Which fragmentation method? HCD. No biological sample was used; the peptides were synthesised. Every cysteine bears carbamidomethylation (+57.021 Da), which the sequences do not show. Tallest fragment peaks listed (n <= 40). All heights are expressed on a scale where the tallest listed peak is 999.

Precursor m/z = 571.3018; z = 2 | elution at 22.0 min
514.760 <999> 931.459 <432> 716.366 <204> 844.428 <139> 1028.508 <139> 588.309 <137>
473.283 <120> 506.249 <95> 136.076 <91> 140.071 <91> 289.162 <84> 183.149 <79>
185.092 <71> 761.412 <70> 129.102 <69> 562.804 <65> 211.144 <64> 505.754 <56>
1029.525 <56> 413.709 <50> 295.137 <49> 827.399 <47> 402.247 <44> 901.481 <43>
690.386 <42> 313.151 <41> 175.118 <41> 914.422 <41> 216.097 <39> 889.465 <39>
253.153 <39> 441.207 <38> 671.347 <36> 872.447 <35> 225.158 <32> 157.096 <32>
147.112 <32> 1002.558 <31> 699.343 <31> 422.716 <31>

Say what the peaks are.
PS-28 internal = 157.096, y1 = 175.118, a2 = 183.149, PS internal = 185.092, b2 = 211.144, SQ internal = 216.097, y3 = 289.162, PSQ-18 internal = 295.137, PSQ internal = 313.151, y4 = 402.247, y8-18^2+ = 413.709, y8^2+ = 422.716, PSQQ internal = 441.207, y5 = 473.283, y10-18^2+ = 505.754, y10-17^2+ = 506.249, y10^2+ = 514.760, y6 = 588.309, y7-17 = 699.343, y7 = 716.366, y8-17 = 827.399, y8 = 844.428, y9-17 = 914.422, y9 = 931.459, y10 = 1028.508

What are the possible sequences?
IPSQQDALGGR [0.99]

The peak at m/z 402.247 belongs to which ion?
What appears at m/z 402.247 is y4, namely the last 4 residues (LGGR), charge 1+.

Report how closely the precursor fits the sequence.
Calculation gives m/z 571.3016, hence an error of +0.3 ppm.